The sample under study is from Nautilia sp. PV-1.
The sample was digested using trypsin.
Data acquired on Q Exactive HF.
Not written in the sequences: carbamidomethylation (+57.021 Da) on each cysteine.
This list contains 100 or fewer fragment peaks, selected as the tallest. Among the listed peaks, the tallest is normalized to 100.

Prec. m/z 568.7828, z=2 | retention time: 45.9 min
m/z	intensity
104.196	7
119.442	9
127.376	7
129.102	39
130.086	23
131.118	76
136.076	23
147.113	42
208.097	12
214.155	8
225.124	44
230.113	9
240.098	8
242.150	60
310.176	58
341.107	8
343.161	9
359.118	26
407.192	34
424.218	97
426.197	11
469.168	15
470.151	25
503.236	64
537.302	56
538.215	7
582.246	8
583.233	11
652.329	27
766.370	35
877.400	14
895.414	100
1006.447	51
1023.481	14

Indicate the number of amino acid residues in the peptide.
Residues: 9.

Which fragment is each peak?
147.113 y1 | 310.176 y2 | 424.218 y3 | 537.302 y4 | 652.329 y5 | 766.370 y6 | 895.414 y7 | 1023.481 y8 | 242.150 b2 | 129.102 y1-H2O | 130.086 y1-NH3 | 407.192 y3-NH3 | 877.400 y7-H2O | 1006.447 y8-NH3 | 503.236 y8-H2O(2+) | 225.124 b2-NH3 | 582.246 b5-H2O | 583.233 b5-NH3 | 214.155 a2 | 341.107 int(END-H2O) | 343.161 int(NDI) | 359.118 int(END) | 136.076 imm(Y)

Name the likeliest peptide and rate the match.
IQENDINYK
Posterior probability: 0.99
Could also be: none close

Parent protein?
Translation initiation factor IF-3 (infC, B9L5U8, Nautilia profundicola), residues 98 to 106.